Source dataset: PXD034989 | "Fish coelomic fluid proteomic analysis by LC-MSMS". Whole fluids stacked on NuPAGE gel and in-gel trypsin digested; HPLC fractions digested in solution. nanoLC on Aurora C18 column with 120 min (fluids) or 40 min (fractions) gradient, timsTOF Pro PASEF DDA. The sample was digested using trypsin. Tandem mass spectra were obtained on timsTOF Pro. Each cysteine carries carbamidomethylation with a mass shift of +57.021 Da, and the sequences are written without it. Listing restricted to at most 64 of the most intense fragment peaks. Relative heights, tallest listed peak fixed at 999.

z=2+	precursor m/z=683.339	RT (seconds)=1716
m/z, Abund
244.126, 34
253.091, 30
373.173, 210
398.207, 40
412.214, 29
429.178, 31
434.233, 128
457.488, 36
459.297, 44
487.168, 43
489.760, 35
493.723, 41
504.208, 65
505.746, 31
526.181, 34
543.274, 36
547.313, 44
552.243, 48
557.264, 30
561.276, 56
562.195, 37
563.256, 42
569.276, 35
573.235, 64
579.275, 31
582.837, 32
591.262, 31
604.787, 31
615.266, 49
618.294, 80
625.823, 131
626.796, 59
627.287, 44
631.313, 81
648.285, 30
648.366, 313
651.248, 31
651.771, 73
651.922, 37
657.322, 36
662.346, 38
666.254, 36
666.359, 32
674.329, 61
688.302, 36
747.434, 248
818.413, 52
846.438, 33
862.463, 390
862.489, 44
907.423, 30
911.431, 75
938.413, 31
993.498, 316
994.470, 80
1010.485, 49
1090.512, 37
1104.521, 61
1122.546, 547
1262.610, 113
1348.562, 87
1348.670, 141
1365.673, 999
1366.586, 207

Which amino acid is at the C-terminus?
Arginine, written R.

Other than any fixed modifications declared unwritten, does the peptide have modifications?
None to report.

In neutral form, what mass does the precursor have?
1364.663 Da, which is the difference m/z − 1.00728 multiplied by 2.

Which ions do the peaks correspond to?
- y4, 434.233
- y5 +I, 547.313
- y6 +T, 648.366
- y7 +V, 747.434
- y8 +D, 862.463
- y9 +M, 993.498
- y10 +E, 1122.546
- y11++ +K, 625.823
- b2 +DK, 244.126
- b3 +E, 373.173
- b4 +M, 504.208
- b10, 1090.512
- y10-H2O, 1104.521
- b9-NH3++, 493.723
- prec-H2O++, 674.329
- prec, 1365.673

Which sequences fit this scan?
1. DKEMDVTIASTR, 99%